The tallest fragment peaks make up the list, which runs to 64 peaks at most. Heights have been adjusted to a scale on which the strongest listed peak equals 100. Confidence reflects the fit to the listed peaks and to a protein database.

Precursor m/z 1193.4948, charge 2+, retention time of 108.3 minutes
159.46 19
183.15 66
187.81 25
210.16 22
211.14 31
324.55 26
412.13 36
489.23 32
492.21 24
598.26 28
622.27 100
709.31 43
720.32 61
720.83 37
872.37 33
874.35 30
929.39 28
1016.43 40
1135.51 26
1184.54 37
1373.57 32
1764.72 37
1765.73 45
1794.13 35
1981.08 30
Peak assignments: PL-CO internal = 183.15, PL internal = 211.14, y3 = 412.13, PLYD internal = 489.23, y5 = 622.27, b6 = 709.31, b7 = 872.37, b15-NH3²⁺ = 874.35, b8 = 929.39, b9 = 1016.43, b12 = 1373.57, b15 = 1764.72, b15+i = 1765.73
What it could be:
- LLDDHDYGSWGNYNNPLYDD [0.90]
Mass error: -3.0 ppm; Backbone bonds with an ion: 7 of 19; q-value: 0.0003; From protein: Prostate androgen-regulated mucin-like protein 1 (PARM1, Q6UWI2); Protein positions: 290-309; Termini: one end was not made by the enzyme

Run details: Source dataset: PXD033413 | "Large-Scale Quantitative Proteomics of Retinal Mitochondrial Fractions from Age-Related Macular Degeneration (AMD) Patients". Biological source: Homo sapiens. Conditions of this sample: material: retinal pigment epithelium, organelle-enriched fraction; clinical group: no AMD (Minnesota Grading System stage 1). Proteolytic enzyme: trypsin. Instrument used: Orbitrap Fusion Lumos.